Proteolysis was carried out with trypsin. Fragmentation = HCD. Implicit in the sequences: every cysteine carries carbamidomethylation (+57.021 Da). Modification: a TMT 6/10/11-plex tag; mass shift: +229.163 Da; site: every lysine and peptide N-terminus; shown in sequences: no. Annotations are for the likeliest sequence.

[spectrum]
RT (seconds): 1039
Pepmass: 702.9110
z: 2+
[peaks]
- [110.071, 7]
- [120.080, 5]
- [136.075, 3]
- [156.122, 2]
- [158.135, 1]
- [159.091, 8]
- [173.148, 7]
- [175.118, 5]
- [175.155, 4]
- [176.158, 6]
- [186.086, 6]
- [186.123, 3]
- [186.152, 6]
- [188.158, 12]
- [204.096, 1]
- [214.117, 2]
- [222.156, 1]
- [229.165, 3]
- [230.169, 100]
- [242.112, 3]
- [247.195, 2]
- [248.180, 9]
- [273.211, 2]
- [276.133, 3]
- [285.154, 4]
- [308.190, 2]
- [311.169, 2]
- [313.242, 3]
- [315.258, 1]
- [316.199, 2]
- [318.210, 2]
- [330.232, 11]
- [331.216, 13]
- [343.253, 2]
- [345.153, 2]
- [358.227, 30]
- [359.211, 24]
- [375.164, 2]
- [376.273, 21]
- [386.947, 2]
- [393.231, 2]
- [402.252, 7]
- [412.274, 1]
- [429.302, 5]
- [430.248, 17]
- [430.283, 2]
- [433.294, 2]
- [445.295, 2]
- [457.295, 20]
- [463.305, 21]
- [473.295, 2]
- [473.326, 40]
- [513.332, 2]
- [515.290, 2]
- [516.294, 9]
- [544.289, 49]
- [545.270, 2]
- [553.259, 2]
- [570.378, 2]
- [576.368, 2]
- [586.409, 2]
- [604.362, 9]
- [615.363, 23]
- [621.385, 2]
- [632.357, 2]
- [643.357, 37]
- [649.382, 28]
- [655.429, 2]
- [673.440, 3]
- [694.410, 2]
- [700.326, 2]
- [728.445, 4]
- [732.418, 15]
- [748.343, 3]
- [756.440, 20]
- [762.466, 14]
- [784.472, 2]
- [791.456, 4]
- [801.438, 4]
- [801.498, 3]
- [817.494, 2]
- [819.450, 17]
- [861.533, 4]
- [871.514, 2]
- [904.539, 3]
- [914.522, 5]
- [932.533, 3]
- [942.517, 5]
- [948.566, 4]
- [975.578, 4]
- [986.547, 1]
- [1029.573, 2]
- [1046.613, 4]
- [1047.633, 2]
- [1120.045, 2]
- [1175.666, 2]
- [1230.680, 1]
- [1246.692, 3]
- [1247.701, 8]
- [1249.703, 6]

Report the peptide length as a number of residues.
Length: 8 residues.

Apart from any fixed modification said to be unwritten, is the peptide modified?
Negative.

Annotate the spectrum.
[(230.169, "cleaved tag"), (544.289, "b3"), (643.357, "b4"), (649.382, "y3"), (359.211, "b1"), (615.363, "a4"), (376.273, "y1"), (463.305, "y2"), (756.440, "b5"), (430.248, "b2"), (762.466, "y4"), (331.216, "a1"), (516.294, "a3"), (159.091, "imm W"), (402.252, "a2"), (914.522, "a6"), (942.517, "b6"), (285.154, "int ANV"), (728.445, "a5"), (975.578, "y6"), (1046.613, "y7"), (861.533, "y5"), (445.295, "y2-18"), (632.357, "y3-17")]

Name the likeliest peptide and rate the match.
EANVIWSK
Match probability: 0.99

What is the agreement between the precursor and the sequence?
Referenced to the computed m/z of 702.9162, the error is -7.4 ppm.

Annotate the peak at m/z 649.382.
The peak at m/z 649.382 is y3: the last 3 residues (WSK), charge 1+.